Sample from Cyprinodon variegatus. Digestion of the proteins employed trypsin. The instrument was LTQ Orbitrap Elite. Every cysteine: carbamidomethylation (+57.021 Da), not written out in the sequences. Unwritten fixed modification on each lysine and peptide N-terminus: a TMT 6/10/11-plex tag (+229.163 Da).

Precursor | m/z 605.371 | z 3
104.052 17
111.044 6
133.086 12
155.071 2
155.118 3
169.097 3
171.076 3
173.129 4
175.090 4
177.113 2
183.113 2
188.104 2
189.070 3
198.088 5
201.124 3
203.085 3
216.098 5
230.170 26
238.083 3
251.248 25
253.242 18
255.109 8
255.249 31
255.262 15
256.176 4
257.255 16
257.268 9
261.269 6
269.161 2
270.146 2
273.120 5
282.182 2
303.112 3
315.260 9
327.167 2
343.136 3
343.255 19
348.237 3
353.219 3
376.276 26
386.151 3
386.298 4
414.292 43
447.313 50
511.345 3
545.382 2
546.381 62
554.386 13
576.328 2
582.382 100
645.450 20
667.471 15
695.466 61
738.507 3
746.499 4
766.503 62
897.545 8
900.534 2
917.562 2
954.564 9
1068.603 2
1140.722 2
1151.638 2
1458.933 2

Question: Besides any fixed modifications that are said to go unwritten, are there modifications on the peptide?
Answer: No modifications to list.

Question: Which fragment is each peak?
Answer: y1 (376.276), y2 (447.313), y3 (546.381), y4 (645.450), y5 (746.499), y7 (917.562), b1 (343.255), b2 (414.292), b3 (511.345), b4 (582.382), b5 (695.466), b6 (766.503), b7 (897.545), b8 (954.564), b9 (1068.603), y7-NH3 (900.534), b10-H2O (1151.638), a1 (315.260), a2 (386.298), a4 (554.386), a5 (667.471), a6 (738.507), AP internal (169.097), TV-CO internal (173.129), AM-CO internal (175.090), TV-H2O internal (183.113), NT-CO internal (188.104), MG internal (189.070), NT-H2O internal (198.088), TV internal (201.124), AM internal (203.085), NT internal (216.098), GNT-H2O internal (255.109), GNT internal (273.120), PAI internal (282.182), MGN internal (303.112), APAI internal (353.219), M immonium (104.052), tag ion (230.170)

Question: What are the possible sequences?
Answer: IAPAIAMGNTVVAK (confidence 0.99)

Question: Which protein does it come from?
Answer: Aldehyde dehydrogenase 8 family, member A1 (A0A3Q2C7C0), residues 144 to 157.